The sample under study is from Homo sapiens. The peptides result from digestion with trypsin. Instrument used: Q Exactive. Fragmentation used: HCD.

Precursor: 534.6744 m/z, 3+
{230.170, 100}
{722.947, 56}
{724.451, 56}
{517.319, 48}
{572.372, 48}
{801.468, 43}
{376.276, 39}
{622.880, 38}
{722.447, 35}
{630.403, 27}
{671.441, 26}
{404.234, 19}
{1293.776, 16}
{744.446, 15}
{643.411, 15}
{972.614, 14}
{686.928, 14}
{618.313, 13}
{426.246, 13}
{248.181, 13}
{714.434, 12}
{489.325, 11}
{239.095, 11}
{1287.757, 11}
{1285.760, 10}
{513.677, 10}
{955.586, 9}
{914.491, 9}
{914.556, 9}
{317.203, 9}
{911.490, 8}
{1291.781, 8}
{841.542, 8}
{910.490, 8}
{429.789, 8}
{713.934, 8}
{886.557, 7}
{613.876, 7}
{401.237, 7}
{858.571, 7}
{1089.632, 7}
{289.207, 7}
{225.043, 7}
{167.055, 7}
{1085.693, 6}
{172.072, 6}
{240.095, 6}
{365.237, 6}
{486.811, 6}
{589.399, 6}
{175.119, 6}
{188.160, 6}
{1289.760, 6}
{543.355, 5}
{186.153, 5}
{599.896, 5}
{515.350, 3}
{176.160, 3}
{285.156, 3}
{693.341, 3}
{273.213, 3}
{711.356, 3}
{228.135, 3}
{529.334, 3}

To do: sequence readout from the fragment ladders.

Charge 3+ and m/z 534.6744 put the neutral mass of the precursor at 1601.001 Da.

y series | from C-terminus | start H2O + H+ (19.018):
y1 376.276: +357.258 = K(+229.16)
y3 589.399: +213.123 = perhaps G + R, or N + V (order unknown)
y ion 858.571: +269.172 = perhaps L/I + R (order unknown)
y ion 972.614: +114.043 = N
y ion 1085.693: +113.079 = L/I
MH+ exceeds the last y ion by 516.32, corresponding to perhaps M + R, after taking off the terminal +229.16 (order unknown)

The b ladder begins at 1.007 (a proton) and is read from the N-terminus:
b1 317.203: +316.196 = S with the terminal +229.16
b2 404.234: +87.031 = S
b3 517.319: +113.085 = L/I
b4 630.403: +113.084 = L/I
b5 744.446: +114.043 = N
b6 801.468: +57.022 = G
b7 914.556: +113.088 = L/I

b 914.556 plus y 589.399 differs from the neutral mass plus two protons by 99.06 = V

Putting the steps together: [TMT6plex]-SSLLNGLV<213.123>K[TMT6plex]. This is not a full sequence. Any L could be I.

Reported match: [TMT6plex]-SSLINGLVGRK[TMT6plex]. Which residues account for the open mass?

213.123 = GR (calculated 213.123)
Peptide mass: 1601.003 Da (calculated).

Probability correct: 99%
Labelled peaks: 376.276 = y1, 589.399 = y3, 858.571 = y6, 429.789 = y6++, 972.614 = y7, 486.811 = y7++, 1085.693 = y8, 543.355 = y8++, 599.896 = y9++, 643.411 = y10++, 317.203 = b1, 404.234 = b2, 517.319 = b3, 630.403 = b4, 744.446 = b5, 801.468 = b6, 914.556 = b7, 613.876 = b10++, 515.350 = y2-NH3, 572.372 = y3-NH3, 671.441 = y4-NH3, 841.542 = y6-NH3, 955.586 = y7-NH3, 289.207 = a1, 489.325 = a3, 886.557 = a7, 172.072 = int. NG, 228.135 = int. IN, 285.156 = int. ING, 230.170 = cleaved tag